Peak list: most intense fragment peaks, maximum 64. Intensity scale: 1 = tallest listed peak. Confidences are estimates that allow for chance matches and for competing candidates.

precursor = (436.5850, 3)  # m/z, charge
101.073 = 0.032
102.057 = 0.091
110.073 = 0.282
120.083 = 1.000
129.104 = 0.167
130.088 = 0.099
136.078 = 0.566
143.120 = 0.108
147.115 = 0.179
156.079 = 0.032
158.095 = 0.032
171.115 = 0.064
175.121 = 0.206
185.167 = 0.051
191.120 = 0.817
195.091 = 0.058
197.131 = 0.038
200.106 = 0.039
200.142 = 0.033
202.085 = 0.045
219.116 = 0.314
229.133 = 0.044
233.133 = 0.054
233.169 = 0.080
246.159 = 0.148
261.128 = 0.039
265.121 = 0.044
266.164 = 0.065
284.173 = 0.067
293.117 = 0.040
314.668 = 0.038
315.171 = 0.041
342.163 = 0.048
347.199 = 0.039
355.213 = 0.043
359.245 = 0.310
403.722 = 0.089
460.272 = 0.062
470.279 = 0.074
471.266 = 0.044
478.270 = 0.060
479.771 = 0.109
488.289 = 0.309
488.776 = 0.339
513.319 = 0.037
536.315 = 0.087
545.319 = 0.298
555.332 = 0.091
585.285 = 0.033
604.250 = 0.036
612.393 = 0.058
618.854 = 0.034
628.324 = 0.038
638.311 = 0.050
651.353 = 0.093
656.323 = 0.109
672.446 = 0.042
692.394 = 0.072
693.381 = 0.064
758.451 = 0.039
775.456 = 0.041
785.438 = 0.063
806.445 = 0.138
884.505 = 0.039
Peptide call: AFLGINHSLAHK [0.80] / AFLGINHSIAHK [0.20]
Leucine and isoleucine cannot be told apart here.
Annotation for the leading candidate:
101.073 = 0.032 = ?
102.057 = 0.091 = ?
110.073 = 0.282 = Imm-H
120.083 = 1.000 = Imm-F
129.104 = 0.167 = y1-H2O
130.088 = 0.099 = y1-NH3
136.078 = 0.566 = ?
143.120 = 0.108 = int LG-CO
147.115 = 0.179 = y1
156.079 = 0.032 = ?
158.095 = 0.032 = ?
171.115 = 0.064 = int LG
175.121 = 0.206 = ?
185.167 = 0.051 = ?
191.120 = 0.817 = a2
195.091 = 0.058 = ?
197.131 = 0.038 = ?
200.106 = 0.039 = ?
200.142 = 0.033 = ?
202.085 = 0.045 = ?
219.116 = 0.314 = b2
229.133 = 0.044 = ?
233.133 = 0.054 = ?
233.169 = 0.080 = ?
246.159 = 0.148 = ?
261.128 = 0.039 = ?
265.121 = 0.044 = ?
266.164 = 0.065 = y2-H2O
284.173 = 0.067 = y2
293.117 = 0.040 = ?
314.668 = 0.038 = ?
315.171 = 0.041 = ?
342.163 = 0.048 = ?
347.199 = 0.039 = ?
355.213 = 0.043 = y3
359.245 = 0.310 = ?
403.722 = 0.089 = y7^2
460.272 = 0.062 = ?
470.279 = 0.074 = ?
471.266 = 0.044 = ?
478.270 = 0.060 = ?
479.771 = 0.109 = y9-H2O^2
488.289 = 0.309 = ?
488.776 = 0.339 = y9^2
513.319 = 0.037 = ?
536.315 = 0.087 = y10-H2O^2
545.319 = 0.298 = y10^2
555.332 = 0.091 = y5
585.285 = 0.033 = ?
604.250 = 0.036 = ?
612.393 = 0.058 = ?
618.854 = 0.034 = y11^2
628.324 = 0.038 = ?
638.311 = 0.050 = ?
651.353 = 0.093 = ?
656.323 = 0.109 = ?
672.446 = 0.042 = ?
692.394 = 0.072 = y6
693.381 = 0.064 = ?
758.451 = 0.039 = ?
775.456 = 0.041 = ?
785.438 = 0.063 = ?
806.445 = 0.138 = y7
884.505 = 0.039 = ?

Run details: The sample: material: bacterial cells; medium: meat simulation medium; time: exponential growth phase. The enzyme used for digestion was trypsin. The instrument was Q Exactive HF-X, and the fragmentation method was HCD.